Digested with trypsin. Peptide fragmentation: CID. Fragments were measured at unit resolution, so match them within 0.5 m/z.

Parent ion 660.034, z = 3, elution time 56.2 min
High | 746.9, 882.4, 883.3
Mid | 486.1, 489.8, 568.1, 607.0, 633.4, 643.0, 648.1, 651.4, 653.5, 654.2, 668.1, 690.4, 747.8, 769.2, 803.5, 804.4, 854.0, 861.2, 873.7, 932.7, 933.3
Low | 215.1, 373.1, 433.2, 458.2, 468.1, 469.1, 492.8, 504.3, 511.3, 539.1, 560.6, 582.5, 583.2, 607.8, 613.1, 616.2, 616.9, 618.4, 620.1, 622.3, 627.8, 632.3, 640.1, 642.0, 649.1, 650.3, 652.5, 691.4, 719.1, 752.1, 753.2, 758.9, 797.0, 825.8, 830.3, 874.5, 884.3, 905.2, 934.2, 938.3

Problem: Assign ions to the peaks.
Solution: {"504.3": "y9++", "568.1": "y10++", "690.4": "y12++", "746.9": "y13++", "803.5": "y14++", "854.0": "y15++", "882.4": "y16++", "933.3": "y17++", "215.1": "b2+", "752.1": "b14++", "873.7": "y16-H2O++", "486.1": "b5+ or b9++", "654.2": "precursor-H2O+++"}

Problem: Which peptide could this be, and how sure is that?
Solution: ITGTIIDEQPLAIHTIDK, high

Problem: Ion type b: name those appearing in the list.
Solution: b2 and b14.